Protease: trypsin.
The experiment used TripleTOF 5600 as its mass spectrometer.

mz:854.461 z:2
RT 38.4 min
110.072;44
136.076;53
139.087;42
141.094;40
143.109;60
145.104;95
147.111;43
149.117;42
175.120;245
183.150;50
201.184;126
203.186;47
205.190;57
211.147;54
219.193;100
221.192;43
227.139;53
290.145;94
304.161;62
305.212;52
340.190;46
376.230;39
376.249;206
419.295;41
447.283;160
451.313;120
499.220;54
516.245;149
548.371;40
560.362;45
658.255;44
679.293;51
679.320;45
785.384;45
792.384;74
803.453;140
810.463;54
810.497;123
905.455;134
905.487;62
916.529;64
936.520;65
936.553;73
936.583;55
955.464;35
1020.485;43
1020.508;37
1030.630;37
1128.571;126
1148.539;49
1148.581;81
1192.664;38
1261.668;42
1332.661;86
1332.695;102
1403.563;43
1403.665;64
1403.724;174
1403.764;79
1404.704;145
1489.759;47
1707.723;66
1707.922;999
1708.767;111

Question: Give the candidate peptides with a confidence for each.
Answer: (itraq8)-AAIQDILYPEDR
Certainty: high

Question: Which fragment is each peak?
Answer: 175.120 y1, 290.145 y2, 516.245 y4, 679.293 y5, 792.384 y6, 905.487 y7, 1020.508 y8, 1148.539 y9, 1332.695 y11, 376.249 b1, 447.283 b2, 560.362 b3, 803.453 b5, 916.529 b6, 499.220 y4-NH3, 419.295 a2, 1707.922 prec, 136.076 immonium Y, 305.212 tag ion

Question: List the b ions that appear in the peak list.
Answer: b1, b2, b3, b5 and b6.

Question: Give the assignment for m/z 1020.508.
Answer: The peak at m/z 1020.508 belongs to y8, i.e. the last 8 residues (DILYPEDR), charge 1+.